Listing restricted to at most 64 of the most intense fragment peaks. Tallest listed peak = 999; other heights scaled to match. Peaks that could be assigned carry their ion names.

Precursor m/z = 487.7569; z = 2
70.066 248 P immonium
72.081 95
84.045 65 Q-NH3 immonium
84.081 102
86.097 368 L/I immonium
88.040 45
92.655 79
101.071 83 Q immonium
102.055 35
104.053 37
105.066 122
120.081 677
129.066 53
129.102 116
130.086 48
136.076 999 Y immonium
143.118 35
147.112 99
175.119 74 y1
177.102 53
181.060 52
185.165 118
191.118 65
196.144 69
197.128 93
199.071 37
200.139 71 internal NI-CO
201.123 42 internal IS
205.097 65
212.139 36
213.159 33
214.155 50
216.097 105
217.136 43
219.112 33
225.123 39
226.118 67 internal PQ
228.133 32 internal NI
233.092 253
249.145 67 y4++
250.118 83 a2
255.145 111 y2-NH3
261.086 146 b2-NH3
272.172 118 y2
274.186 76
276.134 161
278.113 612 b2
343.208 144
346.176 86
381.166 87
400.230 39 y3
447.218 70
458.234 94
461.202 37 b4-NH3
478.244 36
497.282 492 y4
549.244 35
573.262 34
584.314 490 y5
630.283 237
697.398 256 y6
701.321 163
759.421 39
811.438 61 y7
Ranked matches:
#1 YNISPQPR (very high, 99%)
Modifications: none
Elemental formula: C43H67N13O13
Mass error: +1.1 ppm
Explained intensity: 54%
Bond coverage: 7 of 7
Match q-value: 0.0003
Protein match: protein-arginine deiminase (PADI1, A0A671YIK1)
Protein positions: 71-78
Species: Sparus aurata
Order taken from the database: none

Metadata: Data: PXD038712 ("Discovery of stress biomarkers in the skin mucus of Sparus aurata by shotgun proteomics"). Sample source (organism): Sparus aurata. Experimental condition: material: skin mucus; treatment: hypoxia. Protease for the digest: trypsin. The measurements were made on Q Exactive.